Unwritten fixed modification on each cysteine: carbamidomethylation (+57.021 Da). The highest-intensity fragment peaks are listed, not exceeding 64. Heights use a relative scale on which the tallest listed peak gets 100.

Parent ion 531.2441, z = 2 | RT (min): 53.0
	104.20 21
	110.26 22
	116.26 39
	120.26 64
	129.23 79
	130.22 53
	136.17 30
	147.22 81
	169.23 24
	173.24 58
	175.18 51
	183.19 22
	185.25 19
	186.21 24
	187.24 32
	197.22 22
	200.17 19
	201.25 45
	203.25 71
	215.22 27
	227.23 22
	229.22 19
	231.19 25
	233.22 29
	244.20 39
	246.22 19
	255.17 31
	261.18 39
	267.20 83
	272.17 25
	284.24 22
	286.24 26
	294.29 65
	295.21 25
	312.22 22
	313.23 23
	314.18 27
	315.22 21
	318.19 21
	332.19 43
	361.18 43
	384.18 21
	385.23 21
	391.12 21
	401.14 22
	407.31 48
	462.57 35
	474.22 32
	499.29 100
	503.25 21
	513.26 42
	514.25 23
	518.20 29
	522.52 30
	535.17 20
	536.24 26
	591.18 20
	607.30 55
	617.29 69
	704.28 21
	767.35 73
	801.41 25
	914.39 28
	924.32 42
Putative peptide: M[+15.9949]FCAELFK
Est. probability: 0.99
Other contenders: none found
Mods: oxidation on M1 | Precursor error: +1.4 ppm | Matched intensity: 28% | Bond coverage: 7 of 7 | Order not fixed by the main ion series: none
Peak assignments: {"Imm-F": 120.26, "y(1)-H2O": 129.23, "y(1)": 147.22, "a(2)": 267.20, "y(2)": 294.29, "y(6)²⁺": 384.18, "y(3)": 407.31, "p-H2O²⁺": 522.52, "y(4)": 536.24, "y(5)": 607.30, "y(6)": 767.35, "y(7)": 914.39}

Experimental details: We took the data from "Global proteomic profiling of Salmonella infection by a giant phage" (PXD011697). The sample comes from Salmonella phage SPN3US. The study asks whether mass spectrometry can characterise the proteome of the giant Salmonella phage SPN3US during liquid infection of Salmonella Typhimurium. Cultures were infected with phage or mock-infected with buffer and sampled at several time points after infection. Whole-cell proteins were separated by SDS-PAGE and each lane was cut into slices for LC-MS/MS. The sample: material: cells; medium: M9CA medium with glucose. The peptides result from digestion with trypsin. Instrument | Orbitrap Fusion Lumos. Fragment masses are of low resolution, good to about 0.5 m/z.